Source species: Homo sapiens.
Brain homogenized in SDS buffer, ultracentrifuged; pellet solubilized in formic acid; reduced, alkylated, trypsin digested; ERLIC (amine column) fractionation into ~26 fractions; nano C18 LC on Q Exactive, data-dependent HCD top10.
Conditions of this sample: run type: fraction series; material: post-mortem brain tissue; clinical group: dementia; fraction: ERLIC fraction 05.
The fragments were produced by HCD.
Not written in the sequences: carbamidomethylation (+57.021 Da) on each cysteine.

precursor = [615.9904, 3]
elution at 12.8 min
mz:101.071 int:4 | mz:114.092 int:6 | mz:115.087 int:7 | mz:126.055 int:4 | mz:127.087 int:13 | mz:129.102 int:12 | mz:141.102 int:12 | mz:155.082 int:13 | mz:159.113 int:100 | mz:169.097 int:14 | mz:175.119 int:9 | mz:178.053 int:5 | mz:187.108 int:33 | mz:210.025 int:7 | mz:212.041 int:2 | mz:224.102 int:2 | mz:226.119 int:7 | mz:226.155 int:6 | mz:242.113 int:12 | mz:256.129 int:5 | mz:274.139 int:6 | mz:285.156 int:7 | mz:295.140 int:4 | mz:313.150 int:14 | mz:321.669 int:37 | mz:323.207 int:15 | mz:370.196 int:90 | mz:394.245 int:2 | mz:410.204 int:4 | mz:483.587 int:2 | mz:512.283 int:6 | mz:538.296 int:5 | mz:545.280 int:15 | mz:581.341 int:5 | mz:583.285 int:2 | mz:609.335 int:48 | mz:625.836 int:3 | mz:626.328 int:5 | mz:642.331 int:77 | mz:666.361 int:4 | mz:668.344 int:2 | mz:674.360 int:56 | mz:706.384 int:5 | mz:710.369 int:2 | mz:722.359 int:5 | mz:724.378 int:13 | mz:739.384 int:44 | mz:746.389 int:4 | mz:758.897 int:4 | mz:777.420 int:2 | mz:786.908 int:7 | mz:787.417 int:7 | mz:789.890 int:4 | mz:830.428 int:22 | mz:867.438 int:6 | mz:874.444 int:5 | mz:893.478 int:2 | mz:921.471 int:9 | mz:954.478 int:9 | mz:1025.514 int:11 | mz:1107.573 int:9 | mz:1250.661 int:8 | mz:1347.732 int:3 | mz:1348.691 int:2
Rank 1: SVSGPAPPKASGAPPGGQQR
Assignment confidence: firm, 99%
Modifications: none
Theoretical neutral mass: 1844.9493 Da
Intensity explained: 78%
Organism: Homo sapiens
Precursor neutral mass: 1844.949 Da
Fragment ions: 159.113 [a2+], 370.196 [y7++], 642.331 [y6+], 674.360 [y14++], 739.384 [y7+], 321.669 [y6++], 187.108 [b2+], 830.428 [y18++], 545.280 [y5+], 323.207 [internal-PPK], 313.150 [b4-H2O+], 169.097 [b2-H2O+], 127.087 [internal-GP-CO], 155.082 [internal-GP], 242.113 [internal-SGP], 1025.514 [y11+], 1107.573 [b13+], 954.478 [y10+], 175.119 [y1+], 1250.661 [y13+], 226.119 [internal-GPA], 787.417 [y17++ isotope], 786.908 [y17++], 226.155 [internal-PK], 867.438 [y9+], 512.283 [internal-PKASGA], 274.139 [b3+], 256.129 [b3-H2O+], 538.296 [internal-PPKASG], 722.359 [y7-NH3+], 410.204 [b5-H2O+], 101.071 [immonium Q], 625.836 [y13++], 394.245 [internal-APPK], 224.102 [internal-SGP-H2O]